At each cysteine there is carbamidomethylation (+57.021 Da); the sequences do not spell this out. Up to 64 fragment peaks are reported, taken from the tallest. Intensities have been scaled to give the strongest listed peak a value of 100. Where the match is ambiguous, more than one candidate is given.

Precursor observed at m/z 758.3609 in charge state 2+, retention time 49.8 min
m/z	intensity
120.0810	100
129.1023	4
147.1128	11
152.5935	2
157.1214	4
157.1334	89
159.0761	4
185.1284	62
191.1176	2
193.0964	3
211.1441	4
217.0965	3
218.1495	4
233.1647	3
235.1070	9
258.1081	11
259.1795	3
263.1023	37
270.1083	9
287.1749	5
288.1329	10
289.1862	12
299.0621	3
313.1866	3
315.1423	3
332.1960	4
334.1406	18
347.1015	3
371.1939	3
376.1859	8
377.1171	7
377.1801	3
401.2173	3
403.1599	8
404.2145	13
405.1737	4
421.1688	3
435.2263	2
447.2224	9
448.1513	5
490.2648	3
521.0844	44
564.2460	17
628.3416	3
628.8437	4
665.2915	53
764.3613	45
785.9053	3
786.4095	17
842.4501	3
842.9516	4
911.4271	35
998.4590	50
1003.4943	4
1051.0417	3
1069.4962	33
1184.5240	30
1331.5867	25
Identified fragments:
ion	m/z
F immonium	120.0810
y1-H2O	129.1023
y1	147.1128
a2	157.1334
int. AS	159.0761
b2	185.1284
int. SF-H2O	217.0965
y2	218.1495
int. SF	235.1070
int. DAA	258.1081
int. FD	263.1023
y3	289.1862
b3	332.1960
int. FDA	334.1406
int. CDA	347.1015
int. LFD	376.1859
y4	404.2145
int. FDAS	421.1688
int. SFVT	435.2263
b4	447.2224
int. TCDA	448.1513
y5	564.2460
y6	665.2915
y7	764.3613
y8	911.4271
y9	998.4590
y10	1069.4962
y11	1184.5240
y12	1331.5867
Suggested sequence: ALFDASFVTCDAAK
Reliability: high
PTMs: only the fixed ones | Elemental formula: C67H102N16O22S | Calculated mass: 1514.7075 Da | Precursor mass error: -0.2 ppm | Backbone bonds with an ion: 12 of 13 | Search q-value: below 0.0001 | Protein match: DUF4440 domain-containing protein (CCNA_00934, A0A0H3C5Z6) | Protein positions: 51-64 | Neutral mass: 1514.707 Da

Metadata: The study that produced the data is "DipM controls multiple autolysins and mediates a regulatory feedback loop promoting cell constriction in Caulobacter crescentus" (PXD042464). The sample is from Caulobacter vibrioides. Sample conditions: strain: NA1000 derivative; material: cells; extract: anti-FLAG co-immunoprecipitation after formaldehyde crosslinking. The sample was digested using trypsin. Instrument used: Q Exactive Plus. Fragmentation used: HCD.